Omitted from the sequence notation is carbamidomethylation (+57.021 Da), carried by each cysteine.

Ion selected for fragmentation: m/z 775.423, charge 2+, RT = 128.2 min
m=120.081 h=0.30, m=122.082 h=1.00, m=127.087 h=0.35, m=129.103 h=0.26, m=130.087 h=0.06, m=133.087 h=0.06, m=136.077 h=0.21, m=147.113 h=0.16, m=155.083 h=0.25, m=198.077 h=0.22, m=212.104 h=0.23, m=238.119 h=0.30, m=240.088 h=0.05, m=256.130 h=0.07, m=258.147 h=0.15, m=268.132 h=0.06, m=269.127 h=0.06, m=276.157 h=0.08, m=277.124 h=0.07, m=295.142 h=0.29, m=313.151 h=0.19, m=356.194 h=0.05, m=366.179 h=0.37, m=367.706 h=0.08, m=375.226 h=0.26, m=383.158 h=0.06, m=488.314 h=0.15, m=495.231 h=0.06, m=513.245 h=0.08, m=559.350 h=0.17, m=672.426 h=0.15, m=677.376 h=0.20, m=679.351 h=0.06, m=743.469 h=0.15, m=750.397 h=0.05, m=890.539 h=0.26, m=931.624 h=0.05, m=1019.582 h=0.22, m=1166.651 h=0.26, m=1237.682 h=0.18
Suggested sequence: GPGTAFEFALAIVEK
Confidence in the match: secure, 99%
Other possibilities: n/a
Elemental formula: C73H112N16O21; Theoretical neutral mass: 1548.8188 Da; Intensity explained: 68%; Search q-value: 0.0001; Neutral mass: 1548.831 Da
Ions assigned: 120.081 imm F; 127.087 a2; 129.103 y1-H2O; 130.087 y1-NH3; 147.113 y1; 155.083 b2; 212.104 b3; 238.119 internal PGT-H2O; 256.130 internal PGT; 258.147 y2-H2O; 276.157 y2; 295.142 b4-H2O; 313.151 b4; 366.179 b5-H2O; 375.226 y3; 488.314 y4; 513.245 b6-H2O; 559.350 y5; 672.426 y6; 743.469 y7; 890.539 y8; 1019.582 y9; 1166.651 y10; 1237.682 y11

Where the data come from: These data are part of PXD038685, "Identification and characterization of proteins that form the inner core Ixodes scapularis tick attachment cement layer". The study's record names Ixodes scapularis and Oryctolagus cuniculus. The sample: extract: urea protein extract, trypsin digest. Enzyme used for proteolysis: trypsin. Source instrument: Q Exactive HF.